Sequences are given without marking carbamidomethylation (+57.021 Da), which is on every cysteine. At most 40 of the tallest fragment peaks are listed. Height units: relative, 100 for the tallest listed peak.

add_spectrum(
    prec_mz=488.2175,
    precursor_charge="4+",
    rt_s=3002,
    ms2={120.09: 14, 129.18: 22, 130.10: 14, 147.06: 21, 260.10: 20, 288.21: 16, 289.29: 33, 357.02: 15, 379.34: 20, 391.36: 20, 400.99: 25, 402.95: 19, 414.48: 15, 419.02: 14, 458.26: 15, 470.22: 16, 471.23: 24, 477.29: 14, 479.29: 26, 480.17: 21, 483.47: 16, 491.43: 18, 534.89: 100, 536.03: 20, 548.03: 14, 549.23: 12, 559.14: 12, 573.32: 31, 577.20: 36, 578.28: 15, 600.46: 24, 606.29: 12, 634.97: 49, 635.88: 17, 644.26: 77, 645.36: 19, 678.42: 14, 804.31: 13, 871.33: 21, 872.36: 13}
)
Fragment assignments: [(147.06, "y1"), (379.34, "y3"), (577.20, "y5"), (289.29, "y5^2+"), (288.21, "b2"), (477.29, "b7^2+"), (534.89, "b8^2+"), (357.02, "b8^3+"), (600.46, "b9^2+"), (644.26, "b10^2+"), (634.97, "b10-H2O^2+"), (678.42, "b11-H2O^2+"), (260.10, "a2 or y2-H2O"), (578.28, "y5 iso1")]
Candidate peptides:
1. TWHERDQDMSSPTTMK	0.99
Modified residues: none
Calculated mass: 1948.8407 Da

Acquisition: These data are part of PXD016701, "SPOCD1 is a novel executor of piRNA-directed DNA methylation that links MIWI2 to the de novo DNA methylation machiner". organism=Mus musculus. Conditions of this sample: material: foetal testis; time: embryonic day 16.5; genotype: Spocd1 HA-tagged (Spocd1HA/+); treatment: benzonase; extract: anti-HA immunoprecipitation. The protease used was trypsin. The mass spectrometer used was Orbitrap Fusion Lumos, with HCD as the fragmentation method. Fragment tolerance: 0.5 m/z.